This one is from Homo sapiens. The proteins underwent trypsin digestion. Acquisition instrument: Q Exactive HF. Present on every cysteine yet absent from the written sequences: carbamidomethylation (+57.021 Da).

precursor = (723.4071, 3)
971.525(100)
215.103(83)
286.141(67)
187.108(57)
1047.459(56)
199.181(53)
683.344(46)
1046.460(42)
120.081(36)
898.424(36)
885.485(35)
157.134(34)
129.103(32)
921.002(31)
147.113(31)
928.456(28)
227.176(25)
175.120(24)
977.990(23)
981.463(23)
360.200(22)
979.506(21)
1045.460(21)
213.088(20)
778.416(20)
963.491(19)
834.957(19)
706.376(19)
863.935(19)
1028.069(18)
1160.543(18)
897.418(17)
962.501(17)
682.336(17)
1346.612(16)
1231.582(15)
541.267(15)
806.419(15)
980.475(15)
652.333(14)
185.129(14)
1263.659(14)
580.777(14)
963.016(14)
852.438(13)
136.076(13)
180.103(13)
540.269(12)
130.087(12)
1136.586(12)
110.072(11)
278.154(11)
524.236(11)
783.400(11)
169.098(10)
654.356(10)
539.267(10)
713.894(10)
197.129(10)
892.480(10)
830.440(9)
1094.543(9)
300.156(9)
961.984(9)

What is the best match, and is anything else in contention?
- ILTATIENNRVILEIDNAR (99%)

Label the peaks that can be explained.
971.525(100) [y17++]
215.103(83) [?]
286.141(67) [?]
187.108(57) [?]
1047.459(56) [?]
199.181(53) [a2]
683.344(46) [?]
1046.460(42) [?]
120.081(36) [?]
898.424(36) [?]
885.485(35) [y15++]
157.134(34) [?]
129.103(32) [?]
921.002(31) [y16++]
147.113(31) [?]
928.456(28) [?]
227.176(25) [b2]
175.120(24) [y1]
977.990(23) [?]
981.463(23) [?]
360.200(22) [y3]
979.506(21) [?]
1045.460(21) [?]
213.088(20) [?]
778.416(20) [y13++]
963.491(19) [?]
834.957(19) [y14++]
706.376(19) [?]
863.935(19) [?]
1028.069(18) [y18++]
1160.543(18) [?]
897.418(17) [?]
962.501(17) [?]
682.336(17) [?]
1346.612(16) [?]
1231.582(15) [?]
541.267(15) [?]
806.419(15) [?]
980.475(15) [?]
652.333(14) [?]
185.129(14) [?]
1263.659(14) [?]
580.777(14) [?]
963.016(14) [y17-NH3++]
852.438(13) [?]
136.076(13) [?]
180.103(13) [?]
540.269(12) [?]
130.087(12) [?]
1136.586(12) [?]
110.072(11) [?]
278.154(11) [?]
524.236(11) [?]
783.400(11) [?]
169.098(10) [?]
654.356(10) [?]
539.267(10) [?]
713.894(10) [y12++]
197.129(10) [?]
892.480(10) [?]
830.440(9) [y7]
1094.543(9) [?]
300.156(9) [?]
961.984(9) [?]

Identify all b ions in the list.
b2.